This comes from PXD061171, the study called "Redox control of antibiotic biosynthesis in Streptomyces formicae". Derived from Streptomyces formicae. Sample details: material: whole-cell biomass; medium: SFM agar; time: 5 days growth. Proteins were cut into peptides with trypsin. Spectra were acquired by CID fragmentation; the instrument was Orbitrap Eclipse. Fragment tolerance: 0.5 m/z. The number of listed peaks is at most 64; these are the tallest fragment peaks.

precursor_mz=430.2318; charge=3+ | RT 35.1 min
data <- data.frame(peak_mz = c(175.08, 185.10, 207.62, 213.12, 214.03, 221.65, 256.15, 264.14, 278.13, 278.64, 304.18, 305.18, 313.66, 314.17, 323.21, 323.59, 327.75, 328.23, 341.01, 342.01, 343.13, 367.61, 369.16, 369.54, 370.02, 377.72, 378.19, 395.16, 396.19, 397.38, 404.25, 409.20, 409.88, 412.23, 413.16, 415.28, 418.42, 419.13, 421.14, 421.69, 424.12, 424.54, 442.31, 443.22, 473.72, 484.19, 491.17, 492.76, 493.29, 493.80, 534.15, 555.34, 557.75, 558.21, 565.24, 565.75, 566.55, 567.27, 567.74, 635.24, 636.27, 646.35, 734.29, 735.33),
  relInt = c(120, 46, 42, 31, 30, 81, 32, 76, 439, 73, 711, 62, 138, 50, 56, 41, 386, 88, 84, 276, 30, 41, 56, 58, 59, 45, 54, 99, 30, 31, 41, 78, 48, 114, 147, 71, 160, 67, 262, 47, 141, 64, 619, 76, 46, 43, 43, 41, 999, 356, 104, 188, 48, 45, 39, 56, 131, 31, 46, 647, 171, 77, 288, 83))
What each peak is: y1 = 175.08; y2 = 304.18; y3 = 419.13; y4 = 534.15; y5 = 635.24; y6 = 734.29; y6(2+) = 367.61; b1 = 442.31; b1(2+) = 221.65; b2 = 555.34; b2(2+) = 278.13; b3(2+) = 327.75; b4(2+) = 378.19; b6(2+) = 493.29; b7(2+) = 557.75; b1+i = 443.22; y5+i = 636.27; y6+i = 735.33
Proposed sequence: (+304.21)-HIVTDDER [99%]
Mods: a TMTpro tag on the N-terminus | Elemental formula: C48[13C]7H90N14[15N]2O19 | Precursor error: -0.6 ppm | Explained intensity: 58% | Source protein: Galactokinase (galK, A0A291QA35) | Residues: 270-277 | Taxon: Streptomyces formicae